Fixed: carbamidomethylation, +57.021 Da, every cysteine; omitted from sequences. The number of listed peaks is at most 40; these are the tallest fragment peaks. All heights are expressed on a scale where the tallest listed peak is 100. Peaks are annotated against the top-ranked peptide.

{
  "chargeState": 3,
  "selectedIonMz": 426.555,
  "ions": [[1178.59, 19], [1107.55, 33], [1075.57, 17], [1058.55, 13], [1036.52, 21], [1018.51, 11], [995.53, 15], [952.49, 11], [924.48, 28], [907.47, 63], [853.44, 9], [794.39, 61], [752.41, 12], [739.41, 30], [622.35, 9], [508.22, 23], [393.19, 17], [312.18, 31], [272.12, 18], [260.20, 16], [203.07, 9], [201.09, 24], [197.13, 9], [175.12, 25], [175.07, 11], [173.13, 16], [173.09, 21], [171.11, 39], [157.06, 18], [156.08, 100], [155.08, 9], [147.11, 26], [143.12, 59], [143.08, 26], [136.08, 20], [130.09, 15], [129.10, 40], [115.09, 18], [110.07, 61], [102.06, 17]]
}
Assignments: y1 = 156.08, y8 = 907.47, y7 = 794.39, immonium H = 110.07, a2 = 143.12, b2 = 171.11, y10 = 1107.55, internal-AA = 143.08, internal-AE = 201.09, internal-AE-CO = 173.09, y9 = 1036.52, y11 = 1178.59, internal-AA-CO = 115.09, internal-AAE = 272.12, immonium E = 102.06, y9-H2O = 1018.51, y5 = 622.35
Call: VAAELGDRPNVH, probability 99%
Cleavages seen: 7 of 11
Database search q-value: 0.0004
Protein match: Short chain dehydrogenase (SMACR_01191, A0A8S8ZXZ9)
Protein's organism: Sordaria macrospora
Neutral mass: 1276.643 Da
Stretches of unproven order: G6-D7, R8-V11

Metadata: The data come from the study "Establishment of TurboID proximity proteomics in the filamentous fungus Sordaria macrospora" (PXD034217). The material is from Sordaria macrospora. The study establishes TurboID-based proximity labeling (BioID) in the filamentous fungus Sordaria macrospora, using the STRIPAK complex interactor SCI1 as bait. Four biological replicates of a deletion strain complemented with SCI1-TurboID and four of a control strain expressing free TurboID were biotin-boosted, and biotinylated proteins were affinity-enriched and quantified label-free. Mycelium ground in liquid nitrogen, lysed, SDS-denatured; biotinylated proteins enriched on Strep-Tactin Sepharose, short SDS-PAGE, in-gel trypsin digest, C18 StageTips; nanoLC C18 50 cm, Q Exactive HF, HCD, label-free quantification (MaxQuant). Sample conditions: material: mycelium; medium: Sordaria Westergaard's medium with 50 nM biotin and 40 mg/L arginine; time: 4 days growth; treatment: biotin boost 10 µM, 30 min; extract: biotin affinity purification (Strep-Tactin). Enzymatic digestion was performed using trypsin. What were the spectra measured on? Q Exactive HF. The peak lists were processed by MaxQuant, which moves fragments of known charge to their 1+ m/z.